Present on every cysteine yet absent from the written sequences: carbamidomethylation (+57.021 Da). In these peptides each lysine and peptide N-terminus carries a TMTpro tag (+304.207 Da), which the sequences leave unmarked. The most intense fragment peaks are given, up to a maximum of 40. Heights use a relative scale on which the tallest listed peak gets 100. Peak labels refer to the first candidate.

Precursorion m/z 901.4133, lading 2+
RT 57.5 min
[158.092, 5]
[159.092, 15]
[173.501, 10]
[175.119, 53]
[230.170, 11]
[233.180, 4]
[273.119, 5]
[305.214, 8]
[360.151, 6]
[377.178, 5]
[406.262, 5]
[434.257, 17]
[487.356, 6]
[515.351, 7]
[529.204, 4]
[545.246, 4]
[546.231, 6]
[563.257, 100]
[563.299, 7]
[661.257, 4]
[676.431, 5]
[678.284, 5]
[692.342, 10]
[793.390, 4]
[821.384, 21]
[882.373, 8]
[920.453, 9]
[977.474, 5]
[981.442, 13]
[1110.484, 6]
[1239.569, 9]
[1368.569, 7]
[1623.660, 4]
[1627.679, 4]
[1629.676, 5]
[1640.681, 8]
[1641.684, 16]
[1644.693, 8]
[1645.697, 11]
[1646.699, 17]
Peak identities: 175.119 [y1 +R] | 377.178 [y3 +SD] | 563.257 [y4 +W] | 678.284 [y5 +D] | 882.373 [y7 +GF] | 981.442 [y8 +V] | 1110.484 [y9 +E] | 1368.569 [y11 +EE] | 434.257 [b1 +E] | 563.299 [b2 +E] | 692.342 [b3 +E] | 821.384 [b4 +E] | 920.453 [b5 +V] | 977.474 [b6 +G] | 1239.569 [b8 +FD] | 158.092 [y1-NH3] | 273.119 [y2-NH3] | 360.151 [y3-NH3] | 545.246 [y4-H2O] | 546.231 [y4-NH3] | 661.257 [y5-NH3] | 406.262 [a1] | 793.390 [a4] | 159.092 [immonium W] | 305.214 [intact tag]
Rank 1: EEEEVGFDWSDR (prob. 99%)
Elemental formula: C72[13C]7H113N17[15N]2O29; Theoretical neutral mass: 1800.8127 Da; Precursor mass error: -0.4 ppm; Intensity explained: 74%; Cleavages seen: 10 of 11; Protein match: Plectin (Plec, P30427); Protein positions: 776-787; Taxon: Rattus norvegicus; Stretches of unproven order: S10-D11

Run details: The sample was obtained from Rattus norvegicus. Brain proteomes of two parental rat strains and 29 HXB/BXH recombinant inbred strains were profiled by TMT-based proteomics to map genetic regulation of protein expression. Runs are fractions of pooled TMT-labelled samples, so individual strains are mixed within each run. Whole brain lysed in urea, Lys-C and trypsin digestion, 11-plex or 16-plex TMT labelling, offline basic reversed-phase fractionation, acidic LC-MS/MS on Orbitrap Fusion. For digestion, trypsin was used. Spectra were acquired by HCD fragmentation; the instrument was Orbitrap Fusion.